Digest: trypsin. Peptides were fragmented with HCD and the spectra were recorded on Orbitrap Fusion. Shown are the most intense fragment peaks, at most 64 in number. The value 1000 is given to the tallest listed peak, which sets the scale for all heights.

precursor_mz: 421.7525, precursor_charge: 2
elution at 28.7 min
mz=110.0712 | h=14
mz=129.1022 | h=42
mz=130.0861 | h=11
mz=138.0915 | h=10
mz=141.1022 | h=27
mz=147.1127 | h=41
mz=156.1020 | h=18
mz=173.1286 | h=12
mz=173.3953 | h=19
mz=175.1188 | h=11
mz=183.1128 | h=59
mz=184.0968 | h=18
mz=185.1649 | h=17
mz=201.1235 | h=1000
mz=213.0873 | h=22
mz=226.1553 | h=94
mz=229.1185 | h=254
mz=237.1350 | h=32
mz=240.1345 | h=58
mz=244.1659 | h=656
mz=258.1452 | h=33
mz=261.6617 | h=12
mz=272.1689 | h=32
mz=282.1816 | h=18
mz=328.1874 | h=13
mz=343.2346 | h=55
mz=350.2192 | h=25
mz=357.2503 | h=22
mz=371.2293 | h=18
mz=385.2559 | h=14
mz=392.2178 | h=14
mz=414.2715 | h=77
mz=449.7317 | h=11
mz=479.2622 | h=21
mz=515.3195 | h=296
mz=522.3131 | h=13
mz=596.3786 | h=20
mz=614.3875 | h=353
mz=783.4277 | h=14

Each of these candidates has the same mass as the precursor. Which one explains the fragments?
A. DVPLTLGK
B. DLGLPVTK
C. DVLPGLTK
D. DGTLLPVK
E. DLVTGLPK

E, namely DLVTGLPK. The matched b and y ions number 1 for A, 3 for B, 3 for C, 2 for D and 8 for E.

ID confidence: 99%
Fragment annotation: y1-H2O (129.1022), y1-NH3 (130.0861), y1 (147.1127), a2 (201.1235), y2-H2O (226.1553), b2 (229.1185), int VTG-H2O (240.1345), y2 (244.1659), int VTG (258.1452), b3 (328.1874), y3 (357.2503), int LVTG (371.2293), y4 (414.2715), y5 (515.3195), y6-H2O (596.3786), y6 (614.3875)